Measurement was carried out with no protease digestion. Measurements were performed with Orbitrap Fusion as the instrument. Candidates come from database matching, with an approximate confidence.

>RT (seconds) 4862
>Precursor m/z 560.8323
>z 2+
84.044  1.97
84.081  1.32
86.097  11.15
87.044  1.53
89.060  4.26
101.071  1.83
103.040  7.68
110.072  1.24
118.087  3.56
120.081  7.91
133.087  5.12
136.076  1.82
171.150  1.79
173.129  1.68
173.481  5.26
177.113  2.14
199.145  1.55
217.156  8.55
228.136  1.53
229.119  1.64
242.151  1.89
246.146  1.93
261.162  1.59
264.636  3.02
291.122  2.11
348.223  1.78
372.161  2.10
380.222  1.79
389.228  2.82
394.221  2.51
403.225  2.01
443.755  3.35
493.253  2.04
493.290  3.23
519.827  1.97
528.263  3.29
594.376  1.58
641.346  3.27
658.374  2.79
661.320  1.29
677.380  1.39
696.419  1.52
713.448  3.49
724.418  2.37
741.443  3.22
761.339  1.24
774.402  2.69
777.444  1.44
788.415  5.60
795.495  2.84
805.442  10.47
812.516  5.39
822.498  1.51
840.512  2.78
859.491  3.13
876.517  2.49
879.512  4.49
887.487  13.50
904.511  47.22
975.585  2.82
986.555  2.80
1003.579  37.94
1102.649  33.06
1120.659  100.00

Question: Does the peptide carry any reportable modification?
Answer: Yes. What should be reported: oxidation on M3.

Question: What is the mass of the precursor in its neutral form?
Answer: Computed: 1119.650 Da. Method: (m/z − 1.00728) × 2.

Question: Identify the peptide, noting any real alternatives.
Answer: QLM[Oxidation]RLFVVV
Reliability: very high

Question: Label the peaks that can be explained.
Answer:
* 118.087 = y1
* 217.156 = y2
* 879.512 = y7
* 242.151 = b2
* 658.374 = b5
* 805.442 = b6
* 403.225 = b6^2+
* 904.511 = b7
* 1003.579 = b8
* 199.145 = y2-H2O
* 372.161 = b3-NH3
* 528.263 = b4-NH3
* 264.636 = b4-NH3^2+
* 594.376 = b5-CH4SO
* 641.346 = b5-NH3
* 741.443 = b6-CH4SO
* 788.415 = b6-NH3
* 394.221 = b6-H2O^2+
* 840.512 = b7-CH4SO
* 887.487 = b7-NH3
* 443.755 = b7-H2O^2+
* 986.555 = b8-NH3
* 493.290 = b8-H2O^2+
* 101.071 = a1
* 777.444 = a6
* 876.517 = a7
* 975.585 = a8
* 1120.659 = p
* 261.162 = LF internal
* 84.044 = imm(Q-NH3)
* 86.097 = imm(L/I)
* 120.081 = imm(F)

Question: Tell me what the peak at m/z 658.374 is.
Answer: The signal at m/z 658.374 corresponds to b5, namely the first 5 residues (QLMRL), charge 1+.

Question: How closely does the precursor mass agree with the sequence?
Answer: The expected m/z is 560.8310, making the error +2.3 ppm.

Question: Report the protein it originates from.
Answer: Nonsense-mediated mRNA decay factor SMG8 (SMG8, Q8ND04), residues 906 to 914.